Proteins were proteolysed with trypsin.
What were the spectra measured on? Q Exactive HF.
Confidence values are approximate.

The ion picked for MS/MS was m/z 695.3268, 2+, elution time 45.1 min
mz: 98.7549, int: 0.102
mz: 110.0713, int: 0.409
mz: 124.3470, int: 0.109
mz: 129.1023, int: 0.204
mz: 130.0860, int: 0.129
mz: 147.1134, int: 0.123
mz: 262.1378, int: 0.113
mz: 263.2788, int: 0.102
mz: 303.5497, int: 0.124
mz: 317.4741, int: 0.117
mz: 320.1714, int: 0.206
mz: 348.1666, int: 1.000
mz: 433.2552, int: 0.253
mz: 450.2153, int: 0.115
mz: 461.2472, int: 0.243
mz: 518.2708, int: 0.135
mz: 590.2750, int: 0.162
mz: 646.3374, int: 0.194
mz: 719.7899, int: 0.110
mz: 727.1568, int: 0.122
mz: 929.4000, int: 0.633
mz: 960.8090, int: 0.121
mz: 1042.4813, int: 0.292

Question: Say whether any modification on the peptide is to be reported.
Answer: Yes, this peptide has cyclisation to pyroglutamate on the N-terminus.

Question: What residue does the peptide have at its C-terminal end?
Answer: Lysine [K].

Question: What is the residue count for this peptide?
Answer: 12 residues long.

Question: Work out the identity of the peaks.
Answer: [(110.0713, "imm. H"), (129.1023, "y(1)-H2O"), (130.0860, "y(1)-NH3"), (147.1134, "y(1)"), (262.1378, "y(2)"), (320.1714, "a(3)"), (348.1666, "b(3)"), (433.2552, "a(4)"), (450.2153, "y(4)"), (461.2472, "b(4)"), (518.2708, "b(5)"), (590.2750, "y(10)^2+"), (646.3374, "b(6)"), (929.4000, "y(8)"), (1042.4813, "y(9)")]

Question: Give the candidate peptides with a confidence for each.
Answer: [Gln->pyro-Glu]-QVHIGQMYSTDK
How sure: 0.99
Could also be: n/a

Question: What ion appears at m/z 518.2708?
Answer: For m/z 518.2708, the assignment is b(5): the first 5 residues (QVHIG), charge 1+.

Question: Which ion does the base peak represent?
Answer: The peak at m/z 348.1666 is assigned to b(3), which represents the first 3 residues (QVH), charge 1+.

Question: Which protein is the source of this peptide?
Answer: LYR motif-containing protein 4 (LYRM4, Q0VCG0), residues 69 to 80.